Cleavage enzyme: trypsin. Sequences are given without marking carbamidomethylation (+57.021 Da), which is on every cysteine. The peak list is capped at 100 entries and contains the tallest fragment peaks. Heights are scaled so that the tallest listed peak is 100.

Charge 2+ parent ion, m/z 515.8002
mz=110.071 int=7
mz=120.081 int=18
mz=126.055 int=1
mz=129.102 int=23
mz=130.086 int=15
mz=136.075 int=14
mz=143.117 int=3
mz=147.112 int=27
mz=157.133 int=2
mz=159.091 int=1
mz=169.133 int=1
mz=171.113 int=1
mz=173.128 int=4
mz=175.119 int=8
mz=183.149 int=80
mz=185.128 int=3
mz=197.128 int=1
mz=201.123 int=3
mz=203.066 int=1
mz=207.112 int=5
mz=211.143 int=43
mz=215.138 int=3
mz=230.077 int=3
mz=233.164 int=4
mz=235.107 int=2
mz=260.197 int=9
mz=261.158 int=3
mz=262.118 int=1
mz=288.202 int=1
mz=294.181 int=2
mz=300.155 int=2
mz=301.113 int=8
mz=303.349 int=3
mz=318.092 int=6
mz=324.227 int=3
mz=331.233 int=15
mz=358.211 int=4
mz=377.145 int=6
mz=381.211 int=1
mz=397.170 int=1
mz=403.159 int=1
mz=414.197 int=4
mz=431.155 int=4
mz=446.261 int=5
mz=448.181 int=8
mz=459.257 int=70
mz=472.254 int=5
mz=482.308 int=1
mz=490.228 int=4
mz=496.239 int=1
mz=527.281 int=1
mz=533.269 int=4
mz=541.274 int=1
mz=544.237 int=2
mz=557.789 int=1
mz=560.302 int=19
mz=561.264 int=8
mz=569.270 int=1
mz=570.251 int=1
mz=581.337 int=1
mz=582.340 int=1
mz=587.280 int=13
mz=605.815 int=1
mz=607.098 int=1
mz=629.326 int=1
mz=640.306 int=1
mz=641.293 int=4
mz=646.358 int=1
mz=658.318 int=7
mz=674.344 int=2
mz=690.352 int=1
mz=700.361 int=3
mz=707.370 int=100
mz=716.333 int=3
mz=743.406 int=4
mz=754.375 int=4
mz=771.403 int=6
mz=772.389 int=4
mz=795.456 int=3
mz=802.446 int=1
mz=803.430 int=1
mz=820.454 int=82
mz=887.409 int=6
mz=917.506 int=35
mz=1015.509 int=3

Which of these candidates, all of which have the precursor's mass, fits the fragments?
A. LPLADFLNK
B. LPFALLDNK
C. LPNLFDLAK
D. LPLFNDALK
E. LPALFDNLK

Pick D, LPLFNDALK. Matched b and y ion counts: 8 for A, 7 for B, 8 for C, 13 for D and 7 for E.

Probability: 99%
Matched peaks: {"imm(F)": 120.081, "y(1)-H2O": 129.102, "y(1)-NH3": 130.086, "y(1)": 147.112, "internal AL-CO": 157.133, "a(2)": 183.149, "internal AL": 185.128, "b(2)": 211.143, "internal ND": 230.077, "internal LF-CO": 233.164, "y(2)": 260.197, "internal LF": 261.158, "internal FN": 262.118, "internal DAL": 300.155, "internal NDA": 301.113, "b(3)": 324.227, "y(3)": 331.233, "internal PLF": 358.211, "internal FND": 377.145, "internal NDAL": 414.197, "y(4)": 446.261, "internal FNDA": 448.181, "y(8)^2+": 459.257, "internal PLFN": 472.254, "internal LFND": 490.228, "y(5)": 560.302, "internal PLFND": 587.280, "internal PLFNDA": 658.318, "b(6)": 700.361, "y(6)": 707.370, "a(7)": 743.406, "b(7)-NH3": 754.375, "b(7)": 771.403, "y(7)-H2O": 802.446, "y(7)-NH3": 803.430, "y(7)": 820.454, "y(8)": 917.506}